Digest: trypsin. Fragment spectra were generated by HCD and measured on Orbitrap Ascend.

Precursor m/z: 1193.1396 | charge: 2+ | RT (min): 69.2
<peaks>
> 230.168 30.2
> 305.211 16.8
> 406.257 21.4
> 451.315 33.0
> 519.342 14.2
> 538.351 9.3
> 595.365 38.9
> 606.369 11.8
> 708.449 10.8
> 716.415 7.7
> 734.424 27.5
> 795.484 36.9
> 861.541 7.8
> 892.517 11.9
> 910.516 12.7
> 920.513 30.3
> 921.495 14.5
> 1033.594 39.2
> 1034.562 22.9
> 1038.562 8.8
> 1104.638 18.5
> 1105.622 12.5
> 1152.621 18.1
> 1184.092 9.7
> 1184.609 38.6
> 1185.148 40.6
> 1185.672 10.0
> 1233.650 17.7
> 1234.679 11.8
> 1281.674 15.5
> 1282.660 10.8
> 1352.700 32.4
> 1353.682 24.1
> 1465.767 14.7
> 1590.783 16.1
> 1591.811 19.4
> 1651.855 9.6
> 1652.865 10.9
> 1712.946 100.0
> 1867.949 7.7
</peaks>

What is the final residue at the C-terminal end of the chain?
Lysine, i.e. K.

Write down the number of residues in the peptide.
It has 16 residues.

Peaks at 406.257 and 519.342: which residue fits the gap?
With a residue mass of 113.084, leucine or isoleucine (L/I) matches the gap of 113.085.

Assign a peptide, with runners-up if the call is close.
[+304.2071]-TLSQWIAENQDSLGSK[+304.2071] (0.99)

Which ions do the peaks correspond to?
b6 1033.594
y3 595.365
precursor-17(2+) 1184.609
y5 795.484
y1 451.315
y10 1352.700
b5 920.513
b4 734.424
b1 406.257
b7 1104.638
y8 1152.621
b8 1233.650
whole tag 305.211
b11 1590.783
y9 1281.674
y11 1465.767
b2 519.342
y6 910.516
y6-18 892.517
b3 606.369
y12 isotope 1652.865
y4 708.449
y12 1651.855
y2 538.351
y7 1038.562
b4-18 716.415

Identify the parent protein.
Mannose-6-phosphate isomerase (MPI, P34949, Homo sapiens), residues 70 to 85.

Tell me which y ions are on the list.
y1, y2, y3, y4, y5, y6, y7, y8, y9, y10, y11 and y12.